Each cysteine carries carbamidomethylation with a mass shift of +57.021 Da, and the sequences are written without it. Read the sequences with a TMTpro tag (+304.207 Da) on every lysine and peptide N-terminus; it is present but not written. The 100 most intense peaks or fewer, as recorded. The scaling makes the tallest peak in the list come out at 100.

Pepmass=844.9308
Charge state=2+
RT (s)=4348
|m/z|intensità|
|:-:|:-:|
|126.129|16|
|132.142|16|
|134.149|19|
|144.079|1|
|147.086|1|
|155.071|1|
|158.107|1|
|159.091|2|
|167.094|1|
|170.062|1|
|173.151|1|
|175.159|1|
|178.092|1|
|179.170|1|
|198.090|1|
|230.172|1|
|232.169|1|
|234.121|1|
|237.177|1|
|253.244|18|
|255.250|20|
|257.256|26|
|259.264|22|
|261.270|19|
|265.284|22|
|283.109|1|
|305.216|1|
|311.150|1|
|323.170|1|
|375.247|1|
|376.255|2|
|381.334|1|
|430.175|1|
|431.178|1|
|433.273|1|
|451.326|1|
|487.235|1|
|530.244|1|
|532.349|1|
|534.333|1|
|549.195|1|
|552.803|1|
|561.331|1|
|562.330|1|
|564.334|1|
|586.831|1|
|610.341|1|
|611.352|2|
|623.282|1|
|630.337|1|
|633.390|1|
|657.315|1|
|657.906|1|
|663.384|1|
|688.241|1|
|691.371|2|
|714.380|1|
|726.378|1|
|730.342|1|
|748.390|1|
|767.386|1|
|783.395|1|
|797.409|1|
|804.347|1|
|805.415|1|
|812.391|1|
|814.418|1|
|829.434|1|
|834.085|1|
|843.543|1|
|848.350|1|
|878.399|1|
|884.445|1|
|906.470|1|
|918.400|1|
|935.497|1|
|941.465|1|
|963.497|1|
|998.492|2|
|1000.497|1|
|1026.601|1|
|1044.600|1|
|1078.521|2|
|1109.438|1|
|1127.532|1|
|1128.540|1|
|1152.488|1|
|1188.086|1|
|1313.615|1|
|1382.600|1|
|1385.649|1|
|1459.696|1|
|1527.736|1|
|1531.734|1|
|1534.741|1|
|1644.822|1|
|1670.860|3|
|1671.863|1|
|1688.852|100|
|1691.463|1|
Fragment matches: y1 +K (451.326); y2 +C (611.352); y3 +D (726.378); y4 +G (783.395); y5 +T (884.445); y6 +G (941.465); y7 +G (998.492); y8 +E (1127.532); y9 +W (1313.615); y9(2+) (657.315); b1 +A (376.255); b2 +W (562.330); b3 +E (691.371); b4 +G (748.390); b5 +G (805.415); b6 +T (906.470); b7 +G (963.497); b8 +D (1078.521); a2 (534.333); a3 (663.384); a7 (935.497); prec (1688.852); Imm-W (159.091); intact tag (305.216); tag reporter (126.129); tag reporter (132.142); tag reporter (134.149); y8 iso1 (1128.540)
Peptide: AWEGGTGDCK
Conf.: 0.90
Precursor mass error: -0.9 ppm | Explained intensity: 53% | Measured neutral mass: 1687.847 Da | Order not shown by the fragments: none

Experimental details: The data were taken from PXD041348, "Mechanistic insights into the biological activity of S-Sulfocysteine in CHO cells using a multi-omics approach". The sample comes from Cricetulus griseus. The sample: run type: fraction series; strain: CHO-K1 GS; material: cells; extract: tryptic peptides, high pH reversed-phase fraction; fraction: fraction 2. Digestion protease: trypsin. What were the spectra measured on? timsTOF Pro.